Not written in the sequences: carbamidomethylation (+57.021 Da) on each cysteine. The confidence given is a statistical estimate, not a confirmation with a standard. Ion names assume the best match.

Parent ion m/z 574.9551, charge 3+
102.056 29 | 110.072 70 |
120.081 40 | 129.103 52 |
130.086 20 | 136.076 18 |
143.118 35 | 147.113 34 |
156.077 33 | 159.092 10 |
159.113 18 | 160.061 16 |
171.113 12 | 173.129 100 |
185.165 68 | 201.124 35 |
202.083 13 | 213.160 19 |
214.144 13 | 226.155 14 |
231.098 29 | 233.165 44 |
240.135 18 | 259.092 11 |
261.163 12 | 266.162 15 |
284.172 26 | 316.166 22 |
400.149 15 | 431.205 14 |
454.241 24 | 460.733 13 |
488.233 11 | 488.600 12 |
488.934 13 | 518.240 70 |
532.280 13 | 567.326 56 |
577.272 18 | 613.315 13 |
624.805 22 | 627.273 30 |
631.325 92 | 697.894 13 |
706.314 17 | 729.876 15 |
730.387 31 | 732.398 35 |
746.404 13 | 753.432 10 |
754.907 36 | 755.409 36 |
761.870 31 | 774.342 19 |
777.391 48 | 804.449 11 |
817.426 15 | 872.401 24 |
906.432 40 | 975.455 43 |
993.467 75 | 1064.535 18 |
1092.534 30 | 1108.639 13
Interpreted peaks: immonium E (102.06) | immonium H (110.07) | immonium F (120.08) | y1-H2O (129.10) | y1-NH3 (130.09) | y1 (147.11) | a2 (173.13) | int VL-CO (185.17) | b2 (201.12) | int VL (213.16) | y2-H2O (266.16) | y2 (284.17) | y5++ (316.17) | y3 (431.21) | y4-CH4SO (454.24) | b9-H2O++ (488.23) | y4 (518.24) | y5-CH4SO (567.33) | y5-H2O (613.32) | y5 (631.33) | y13-CH4SO++ (729.88) | y6 (730.39) | y13++ (761.87) | b7 (777.39) | y7 (817.43) | b8 (906.43) | b9-H2O (975.46) | b9 (993.47) | a10 (1064.54) | b10 (1092.53)
Top hit: SLFRASDESVLSM(ox)HK
Assignment confidence: confident, 99%
Runners-up: none close
Molecular formula: C73H119N21O25S; Mass error: +1.6 ppm; Explained intensity: 64%; From protein: Bifunctional epoxide hydrolase 2 (EPHX2, P34913); Residues: 407-421; Taxon: Homo sapiens; Order not shown by the fragments: S1-L2, F3-D7

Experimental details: Material from Homo sapiens was analysed. Sample conditions: method: Q Exactive, LC-MS/MS. The proteins underwent trypsin digestion. Fragmented using HCD.